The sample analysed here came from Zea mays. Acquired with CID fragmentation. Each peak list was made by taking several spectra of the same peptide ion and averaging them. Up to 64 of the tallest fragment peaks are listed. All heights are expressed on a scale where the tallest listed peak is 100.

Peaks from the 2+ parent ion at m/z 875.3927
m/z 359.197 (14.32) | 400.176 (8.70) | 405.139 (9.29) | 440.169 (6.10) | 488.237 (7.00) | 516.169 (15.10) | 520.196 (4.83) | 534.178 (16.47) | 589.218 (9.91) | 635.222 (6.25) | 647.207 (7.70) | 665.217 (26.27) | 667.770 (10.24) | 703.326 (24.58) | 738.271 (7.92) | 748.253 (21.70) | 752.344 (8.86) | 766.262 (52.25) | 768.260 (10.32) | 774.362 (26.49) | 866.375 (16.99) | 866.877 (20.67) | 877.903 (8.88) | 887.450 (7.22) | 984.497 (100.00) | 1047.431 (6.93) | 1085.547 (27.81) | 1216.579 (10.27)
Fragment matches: 359.197 -> y3 +PSR; 488.237 -> y4 +E; 703.326 -> y6 +SQ; 774.362 -> y7 +A; 887.450 -> y8 +I; 984.497 -> y9 +P; 1085.547 -> y10 +T; 1216.579 -> y11 +M; 752.344 -> y14++ +GTE; 405.139 -> b4; 534.178 -> b5 +E; 665.217 -> b6 +M; 766.262 -> b7 +T; 1047.431 -> b10 +PIA; 516.169 -> b5-H2O; 647.207 -> b6-H2O; 748.253 -> b7-H2O; 738.271 -> a7; 866.375 -> prec-H2O++; 866.877 -> prec-H2O++ isotope
Top hit: DMGTEMTPIASQEPSR (confidence 99%)
Modified residues: none | Calculated mass: 1748.7709 Da | Matched intensity: 87% | Cleavages seen: 10 of 15 | Order taken from the database: D1-M2, G3-T4, S11-Q12, P14-R16